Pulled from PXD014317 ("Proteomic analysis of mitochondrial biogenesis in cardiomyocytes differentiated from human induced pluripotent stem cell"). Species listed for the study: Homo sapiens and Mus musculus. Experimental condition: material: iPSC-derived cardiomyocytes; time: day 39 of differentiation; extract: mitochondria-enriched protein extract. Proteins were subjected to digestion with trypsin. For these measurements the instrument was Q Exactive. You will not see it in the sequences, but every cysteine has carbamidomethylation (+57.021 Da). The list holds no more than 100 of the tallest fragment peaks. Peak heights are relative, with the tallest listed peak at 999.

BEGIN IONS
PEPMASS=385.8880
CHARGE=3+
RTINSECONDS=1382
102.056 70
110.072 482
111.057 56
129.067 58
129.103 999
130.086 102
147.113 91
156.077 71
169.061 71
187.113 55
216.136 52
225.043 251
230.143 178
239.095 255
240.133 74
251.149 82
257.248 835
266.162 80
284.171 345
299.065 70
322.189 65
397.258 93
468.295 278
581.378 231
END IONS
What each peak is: 147.113 [y1 +K], 284.171 [y2 +H], 397.258 [y3 +L], 468.295 [y4 +A], 581.378 [y5 +L], 216.136 [b2 +SK], 129.103 [y1-H2O], 130.086 [y1-NH3], 266.162 [y2-H2O], 322.189 [internal ALH], 110.072 [Imm-H]
Sequences that fit:
1. SKGQSSLALHK | 0.99
Modified residues: none; Formula: C49H86N16O16; Theoretical neutral mass: 1154.6408 Da; Error: +1.2 ppm; Intensity explained: 57%; Backbone bonds with an ion: 6 of 10; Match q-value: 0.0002; Protein: Ras-related protein Ral-B (RALB, P11234); Residues: 6-16; Precursor neutral mass: 1154.642 Da